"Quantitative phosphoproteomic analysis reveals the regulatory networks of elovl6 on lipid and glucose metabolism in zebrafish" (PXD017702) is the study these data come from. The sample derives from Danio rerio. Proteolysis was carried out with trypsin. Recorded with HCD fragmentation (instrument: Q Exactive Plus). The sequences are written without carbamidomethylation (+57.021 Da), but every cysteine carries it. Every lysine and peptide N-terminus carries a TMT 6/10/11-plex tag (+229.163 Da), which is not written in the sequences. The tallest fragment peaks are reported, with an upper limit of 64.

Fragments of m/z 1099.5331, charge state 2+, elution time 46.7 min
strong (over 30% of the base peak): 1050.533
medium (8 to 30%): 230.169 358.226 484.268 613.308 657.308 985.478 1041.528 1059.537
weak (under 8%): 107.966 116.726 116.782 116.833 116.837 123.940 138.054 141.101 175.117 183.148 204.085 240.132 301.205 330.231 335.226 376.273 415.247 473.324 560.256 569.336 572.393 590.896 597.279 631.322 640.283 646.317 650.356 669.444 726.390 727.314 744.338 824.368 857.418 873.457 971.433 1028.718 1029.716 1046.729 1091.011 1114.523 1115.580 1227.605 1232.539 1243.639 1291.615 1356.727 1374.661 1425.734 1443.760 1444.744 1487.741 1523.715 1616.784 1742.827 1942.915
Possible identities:
1. QGS(+79.97)ELFLEGALSPPCQR	firm
PTMs: phosphorylation on S3
Molecular formula: C89[13C]4H150N24[15N]O32PS
Calculated mass: 2197.0442 Da
Matched intensity: 68%
Bond coverage: 13 of 16
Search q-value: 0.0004
Source protein: Acetyl-CoA carboxylase 2 isoform X1 (acacb, A0AC58JNX1)
Taxon: Danio rerio
Order not shown by the fragments: G9-A10, P14-Q16
Assigned peaks:
p-H3PO4++: 1050.53
y5+: 657.31
intact tag: 230.17
y9+: 985.48
b1+: 358.23
b3-H3PO4+: 484.27
b4-H3PO4+: 613.31
y5-NH3+: 640.28
y11+: 1227.61
y6+: 744.34
y12+: 1374.66
b12-H3PO4+: 1443.76
y10+: 1114.52
b2+: 415.25
y1+: 175.12
b11-H3PO4+: 1356.73
b5+: 824.37
b5-H3PO4+: 726.39
b6-H3PO4+: 873.46
a1+: 330.23
y7+: 857.42
b8-H3PO4+: 1115.58
y14+: 1616.78
b6+: 971.43
y16-H3PO4+: 1742.83
b12-H2O+: 1523.72
y4+: 560.26
y13+: 1487.74
b10-H3PO4+: 1243.64
y6-NH3+: 727.31
p-NH3++: 1091.01